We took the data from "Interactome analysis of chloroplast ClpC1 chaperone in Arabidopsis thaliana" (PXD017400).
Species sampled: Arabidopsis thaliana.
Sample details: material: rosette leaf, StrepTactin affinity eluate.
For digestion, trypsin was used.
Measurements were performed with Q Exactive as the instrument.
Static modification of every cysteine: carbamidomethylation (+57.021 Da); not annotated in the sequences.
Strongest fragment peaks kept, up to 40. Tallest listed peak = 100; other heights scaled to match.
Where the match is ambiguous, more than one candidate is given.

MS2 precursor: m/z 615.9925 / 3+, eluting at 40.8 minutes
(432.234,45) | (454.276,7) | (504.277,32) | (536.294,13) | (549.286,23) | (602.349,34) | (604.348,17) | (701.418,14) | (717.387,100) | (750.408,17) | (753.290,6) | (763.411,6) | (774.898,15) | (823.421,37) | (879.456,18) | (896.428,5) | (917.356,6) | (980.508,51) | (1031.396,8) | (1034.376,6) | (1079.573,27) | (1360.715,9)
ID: SLPDPEKVTEFVSELR
How sure: high, 99%
Runners-up: none found
Mods: none; Elemental formula: C82H132N20O28; Mass error: +2.0 ppm; Share of listed intensity explained: 68%; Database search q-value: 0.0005; Residues whose order the peaks leave open: S1-L2, P5-E6, F11-V12, S13-R16
Assigned peaks: 504.28 y4; 549.29 y14^3+; 604.35 y10^2+; 717.39 y12^2+; 750.41 y6; 774.90 y13^2+; 823.42 y14^2+; 879.46 y7; 980.51 y8; 1079.57 y9